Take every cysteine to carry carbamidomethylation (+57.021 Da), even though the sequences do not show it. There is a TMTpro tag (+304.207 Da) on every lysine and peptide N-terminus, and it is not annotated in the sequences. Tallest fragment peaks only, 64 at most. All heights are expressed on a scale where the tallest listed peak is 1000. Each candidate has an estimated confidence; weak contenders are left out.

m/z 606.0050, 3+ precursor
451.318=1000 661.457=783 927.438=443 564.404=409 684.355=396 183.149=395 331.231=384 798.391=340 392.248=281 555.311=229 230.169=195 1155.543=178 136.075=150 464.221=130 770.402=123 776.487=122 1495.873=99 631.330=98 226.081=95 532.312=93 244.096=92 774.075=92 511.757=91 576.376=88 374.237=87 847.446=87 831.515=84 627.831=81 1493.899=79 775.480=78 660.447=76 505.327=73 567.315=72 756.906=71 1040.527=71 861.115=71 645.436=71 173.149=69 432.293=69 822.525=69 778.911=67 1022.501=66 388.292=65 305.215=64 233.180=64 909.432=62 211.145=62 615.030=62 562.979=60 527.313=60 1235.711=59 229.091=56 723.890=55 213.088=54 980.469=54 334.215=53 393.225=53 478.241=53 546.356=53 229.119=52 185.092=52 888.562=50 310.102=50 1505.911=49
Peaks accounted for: [(136.075, "imm(Y)"), (183.149, "int(PL-CO)"), (185.092, "int(DP-CO)"), (211.145, "int(PL)"), (213.088, "int(DP)"), (229.119, "int(LD)"), (305.215, "tag ion"), (331.231, "y3++"), (392.248, "b1"), (451.318, "y1"), (527.313, "a2"), (555.311, "b2"), (564.404, "y2"), (661.457, "y3"), (684.355, "b3"), (770.402, "a4"), (776.487, "y4"), (798.391, "b4"), (909.432, "b5-H2O"), (927.438, "b5"), (1022.501, "b6-H2O"), (1040.527, "b6"), (1155.543, "b7")]
Interpretation: SYENELDPLK [confident]
Modifications: only the fixed ones; Precursor mass error: +1.1 ppm; Share of listed intensity explained: 65%; Backbone bonds with an ion: 9 of 9; Taxon: Homo sapiens; Precursor neutral mass: 1814.993 Da; Residues whose order the peaks leave open: none

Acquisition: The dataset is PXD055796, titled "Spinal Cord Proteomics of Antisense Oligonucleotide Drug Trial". Sample organism: Homo sapiens. Sample details: run type: fraction series; material: spinal cord tissue; extract: high-pH reversed-phase peptide fraction; fraction: 60. Proteolytic enzyme: trypsin. Instrument and fragmentation method: Orbitrap Astral, HCD.